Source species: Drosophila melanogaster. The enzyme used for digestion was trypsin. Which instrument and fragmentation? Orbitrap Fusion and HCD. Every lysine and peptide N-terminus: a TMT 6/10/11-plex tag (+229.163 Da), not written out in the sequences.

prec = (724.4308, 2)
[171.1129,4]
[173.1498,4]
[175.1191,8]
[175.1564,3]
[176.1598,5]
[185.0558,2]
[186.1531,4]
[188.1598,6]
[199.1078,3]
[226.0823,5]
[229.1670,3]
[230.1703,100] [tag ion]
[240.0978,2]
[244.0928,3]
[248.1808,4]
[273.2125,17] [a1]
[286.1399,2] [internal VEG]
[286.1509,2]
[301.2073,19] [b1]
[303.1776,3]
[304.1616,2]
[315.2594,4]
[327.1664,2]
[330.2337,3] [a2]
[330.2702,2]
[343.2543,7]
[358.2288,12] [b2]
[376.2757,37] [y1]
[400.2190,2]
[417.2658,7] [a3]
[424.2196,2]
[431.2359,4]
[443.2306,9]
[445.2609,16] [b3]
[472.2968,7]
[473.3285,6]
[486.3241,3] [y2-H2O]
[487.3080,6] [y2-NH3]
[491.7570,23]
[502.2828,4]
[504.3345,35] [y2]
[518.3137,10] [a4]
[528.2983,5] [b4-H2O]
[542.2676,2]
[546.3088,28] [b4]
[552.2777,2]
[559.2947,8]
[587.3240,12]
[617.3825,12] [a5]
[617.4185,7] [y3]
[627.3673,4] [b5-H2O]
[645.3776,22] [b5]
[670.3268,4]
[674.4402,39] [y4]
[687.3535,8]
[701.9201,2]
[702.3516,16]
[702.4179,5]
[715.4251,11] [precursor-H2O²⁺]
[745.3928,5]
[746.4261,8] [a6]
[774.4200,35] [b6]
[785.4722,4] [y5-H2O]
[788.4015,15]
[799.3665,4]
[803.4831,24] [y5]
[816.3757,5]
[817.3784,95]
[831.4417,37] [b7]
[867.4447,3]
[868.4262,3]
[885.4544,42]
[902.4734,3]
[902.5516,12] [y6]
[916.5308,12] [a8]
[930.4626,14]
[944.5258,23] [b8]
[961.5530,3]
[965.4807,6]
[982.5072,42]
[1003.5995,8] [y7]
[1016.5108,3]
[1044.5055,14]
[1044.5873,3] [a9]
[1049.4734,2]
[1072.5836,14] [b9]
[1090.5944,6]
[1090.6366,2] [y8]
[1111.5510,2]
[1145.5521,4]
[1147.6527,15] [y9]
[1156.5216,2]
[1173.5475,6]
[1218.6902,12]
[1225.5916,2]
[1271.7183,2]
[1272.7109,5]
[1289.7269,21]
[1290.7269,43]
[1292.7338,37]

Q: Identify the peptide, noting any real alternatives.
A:
#1 AGSTVEGIQK [0.99]

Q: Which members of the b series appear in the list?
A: b1, b2, b3, b4, b5, b6, b7, b8 and b9.